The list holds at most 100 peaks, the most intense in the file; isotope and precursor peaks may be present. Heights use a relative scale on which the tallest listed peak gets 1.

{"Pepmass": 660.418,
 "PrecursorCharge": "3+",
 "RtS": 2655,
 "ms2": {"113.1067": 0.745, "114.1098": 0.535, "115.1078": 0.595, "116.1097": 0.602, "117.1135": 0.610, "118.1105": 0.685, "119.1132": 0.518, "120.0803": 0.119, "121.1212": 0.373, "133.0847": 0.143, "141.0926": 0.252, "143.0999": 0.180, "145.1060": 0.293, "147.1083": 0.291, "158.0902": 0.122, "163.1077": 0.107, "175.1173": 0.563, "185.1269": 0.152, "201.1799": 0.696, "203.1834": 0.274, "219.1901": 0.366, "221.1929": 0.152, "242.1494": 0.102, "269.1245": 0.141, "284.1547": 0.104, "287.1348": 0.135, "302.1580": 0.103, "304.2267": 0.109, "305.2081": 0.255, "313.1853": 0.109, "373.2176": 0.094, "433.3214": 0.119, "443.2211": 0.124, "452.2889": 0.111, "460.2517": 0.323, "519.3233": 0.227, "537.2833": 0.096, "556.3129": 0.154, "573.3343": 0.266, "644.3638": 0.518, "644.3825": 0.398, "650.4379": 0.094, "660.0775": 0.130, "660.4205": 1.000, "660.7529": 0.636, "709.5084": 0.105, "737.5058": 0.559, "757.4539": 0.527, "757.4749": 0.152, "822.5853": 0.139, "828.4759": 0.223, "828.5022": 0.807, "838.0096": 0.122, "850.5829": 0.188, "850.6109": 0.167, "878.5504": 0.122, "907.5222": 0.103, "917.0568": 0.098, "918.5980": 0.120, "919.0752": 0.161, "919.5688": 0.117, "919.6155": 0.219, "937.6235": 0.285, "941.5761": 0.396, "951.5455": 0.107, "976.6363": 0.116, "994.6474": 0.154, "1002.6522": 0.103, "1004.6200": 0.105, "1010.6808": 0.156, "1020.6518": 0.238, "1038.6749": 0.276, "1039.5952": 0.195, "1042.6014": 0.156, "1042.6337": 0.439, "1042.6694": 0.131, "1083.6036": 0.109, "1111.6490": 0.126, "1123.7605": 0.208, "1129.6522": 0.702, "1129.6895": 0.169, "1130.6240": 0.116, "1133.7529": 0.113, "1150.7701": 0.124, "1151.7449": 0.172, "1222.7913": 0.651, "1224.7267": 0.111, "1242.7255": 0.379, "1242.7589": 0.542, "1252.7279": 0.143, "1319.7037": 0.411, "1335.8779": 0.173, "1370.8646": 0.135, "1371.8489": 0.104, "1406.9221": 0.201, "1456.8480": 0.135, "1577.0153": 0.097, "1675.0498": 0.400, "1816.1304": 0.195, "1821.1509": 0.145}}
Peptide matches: {"(itraq8)-K(itraq8)LSTIALALGVER": "confident"}
Formula: C75[13C]14H159N23[15N]2O24
Theoretical neutral mass: 1978.2400 Da
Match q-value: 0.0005
Measured neutral mass: 1978.232 Da
Ion assignments: prec^3+ at 660.4205, y8 at 828.5022, tag reporter at 113.1067, y11 at 1129.6522, tag reporter at 118.1105, b6 at 1222.7913, prec^3+ isotope at 660.7529, tag reporter at 117.1135, tag reporter at 116.1097, tag reporter at 115.1078, y1 at 175.1173, b1 at 737.5058, tag reporter at 114.1098, y7 at 757.4539, tag reporter at 119.1132, y6 at 644.3638, y10 at 1042.6337, y9 at 941.5761, y12 at 1242.7255, tag reporter at 121.1212, y4 at 460.2517, b3 at 937.6235, b4 at 1038.6749, y5 at 573.3343, b4-H2O at 1020.6518, b3-H2O at 919.6155, a5 at 1123.7605, b8 at 1406.9221, b7 at 1335.8779, b5 at 1151.7449, b2 at 850.6109, a4 at 1010.6808, y5-NH3 at 556.3129, int(IA) at 185.1269, a2 at 822.5853, y2-NH3 at 287.1348, y11-H2O at 1111.6490, y4-NH3 at 443.2211, y1-NH3 at 158.0902, b5-H2O at 1133.7529, y12-H2O at 1224.7267, a1 at 709.5084, int(ALG) at 242.1494, b10 at 1577.0153

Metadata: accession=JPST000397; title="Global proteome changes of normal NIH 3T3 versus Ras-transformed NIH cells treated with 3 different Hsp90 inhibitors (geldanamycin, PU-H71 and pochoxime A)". The specimen is from Mus musculus. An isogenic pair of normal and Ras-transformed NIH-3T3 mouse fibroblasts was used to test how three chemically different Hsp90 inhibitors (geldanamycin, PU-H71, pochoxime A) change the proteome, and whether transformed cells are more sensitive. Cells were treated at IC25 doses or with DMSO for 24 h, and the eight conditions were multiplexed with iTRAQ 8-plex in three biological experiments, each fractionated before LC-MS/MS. Conditions of this sample: material: cultured fibroblast cells; time: 24 h treatment; medium: DMEM with 10% fetal bovine serum; mixed in run: normal NIH-3T3 and Ras-transformed NIH-3T3 cells treated with vehicle (DMSO), geldanamycin, PU-H71 or pochoxime A. Peptides were produced with trypsin as the protease. The peptides were measured on TripleTOF 5600.